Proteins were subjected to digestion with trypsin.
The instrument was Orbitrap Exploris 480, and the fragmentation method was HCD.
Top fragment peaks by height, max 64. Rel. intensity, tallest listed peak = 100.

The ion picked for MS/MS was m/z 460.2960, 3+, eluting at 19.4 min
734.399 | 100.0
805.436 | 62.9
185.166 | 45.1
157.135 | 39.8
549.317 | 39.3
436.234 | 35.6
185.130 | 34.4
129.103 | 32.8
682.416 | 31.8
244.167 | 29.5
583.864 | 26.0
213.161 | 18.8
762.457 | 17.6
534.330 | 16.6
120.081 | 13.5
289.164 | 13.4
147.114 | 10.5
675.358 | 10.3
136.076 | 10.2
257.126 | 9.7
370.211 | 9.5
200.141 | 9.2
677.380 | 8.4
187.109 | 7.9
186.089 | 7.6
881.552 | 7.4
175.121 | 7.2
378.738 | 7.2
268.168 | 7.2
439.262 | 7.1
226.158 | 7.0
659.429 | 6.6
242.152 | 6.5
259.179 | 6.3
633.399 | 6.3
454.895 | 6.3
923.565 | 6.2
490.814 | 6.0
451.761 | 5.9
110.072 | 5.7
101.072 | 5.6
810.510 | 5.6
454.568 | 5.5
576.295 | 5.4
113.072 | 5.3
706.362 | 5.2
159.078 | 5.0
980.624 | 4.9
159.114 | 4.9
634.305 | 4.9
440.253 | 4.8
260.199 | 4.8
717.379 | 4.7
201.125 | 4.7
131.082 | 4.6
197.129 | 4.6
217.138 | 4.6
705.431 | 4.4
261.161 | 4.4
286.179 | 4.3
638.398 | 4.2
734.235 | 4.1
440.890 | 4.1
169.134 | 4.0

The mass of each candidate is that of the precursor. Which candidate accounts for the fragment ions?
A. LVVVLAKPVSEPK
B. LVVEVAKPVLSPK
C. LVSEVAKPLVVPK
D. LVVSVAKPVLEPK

D, peptide LVVSVAKPVLEPK. A count of matched b and y ions gives 7 for A, 6 for B, 5 for C and 12 for D.

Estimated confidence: very strong, 99%
Ion assignments:
  129.103 y(1)-H2O+
  147.114 y(1)+
  185.166 a(2)+
  187.109 y(3)++
  213.161 b(2)+
  226.158 y(2)-H2O+
  244.167 y(2)+
  268.168 internal-VVS-H2O
  286.179 internal-VVS
  490.814 y(9)++
  534.330 y(10)++
  583.864 y(11)++
  633.399 y(12)++
  682.416 y(6)+
  810.510 y(7)+
  881.552 y(8)+
  980.624 y(9)+
Probable co-eluting peptide: IAGQLFGGR/2 at m/z 459.76, with y(1)+ 175.121, b(2)+ 185.130, b(3)+ 242.152, y(3)+ 289.164, b(4)+ 370.211, y(4)+ 436.234, y(5)+ 549.317, y(6)+ 677.380, y(7)+ 734.399, y(8)+ 805.436